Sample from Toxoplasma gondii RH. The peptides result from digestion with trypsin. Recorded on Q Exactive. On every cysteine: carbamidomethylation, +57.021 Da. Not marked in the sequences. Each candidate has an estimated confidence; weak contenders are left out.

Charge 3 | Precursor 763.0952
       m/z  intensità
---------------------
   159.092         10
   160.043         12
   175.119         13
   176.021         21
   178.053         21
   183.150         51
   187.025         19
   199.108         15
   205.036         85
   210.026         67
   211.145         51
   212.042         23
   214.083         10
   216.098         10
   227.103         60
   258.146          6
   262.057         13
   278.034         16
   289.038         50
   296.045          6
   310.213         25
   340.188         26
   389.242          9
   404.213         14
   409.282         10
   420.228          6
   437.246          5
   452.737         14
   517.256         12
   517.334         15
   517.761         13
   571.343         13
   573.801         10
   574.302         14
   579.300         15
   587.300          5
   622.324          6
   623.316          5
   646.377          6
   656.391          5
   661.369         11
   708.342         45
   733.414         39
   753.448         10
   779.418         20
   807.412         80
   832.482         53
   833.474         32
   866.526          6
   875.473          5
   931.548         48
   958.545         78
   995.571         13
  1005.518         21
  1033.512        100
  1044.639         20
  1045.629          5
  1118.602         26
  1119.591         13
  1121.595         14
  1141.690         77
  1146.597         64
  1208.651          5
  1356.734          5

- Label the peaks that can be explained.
  y(3) = 389.242; y(4) = 517.334; y(5) = 646.377; y(6) = 733.414; y(7) = 832.482; y(8) = 931.548; y(9) = 1044.639; y(10) = 1141.690; y(10)^2 = 571.343; b(5) = 579.300; b(6) = 708.342; b(7) = 807.412; b(7)^2 = 404.213; b(8)^2 = 452.737; b(9) = 1033.512; b(9)^2 = 517.256; b(10) = 1146.597; b(10)^2 = 573.801; b(11)^2 = 622.324; b(12) = 1356.734; y(2)-H2O = 258.146; a(7) = 779.418; a(9) = 1005.518; a(10) = 1118.602; internal-LP-CO = 183.150; internal-PE-CO = 199.108; internal-LP = 211.145; internal-PE = 227.103; internal-PLV = 310.213; internal-PEL = 340.188; internal-PLVV = 409.282; b(9)^2 13C = 517.761; b(10)^2 13C = 574.302

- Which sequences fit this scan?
  GHRIDEVPELPLVVSEKLEK
Certainty: 99%

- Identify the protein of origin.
  Ribosomal protein RPL4 (TGVEG_309120, A0A125YJY9), residues 173 to 192; the same sequence is also encoded elsewhere (other genes: 1).

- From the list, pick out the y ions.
  y3, y4, y5, y6, y7, y8, y9 and y10.

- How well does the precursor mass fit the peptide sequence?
  Compared with the calculated m/z (763.0934), the error amounts to +2.4 ppm.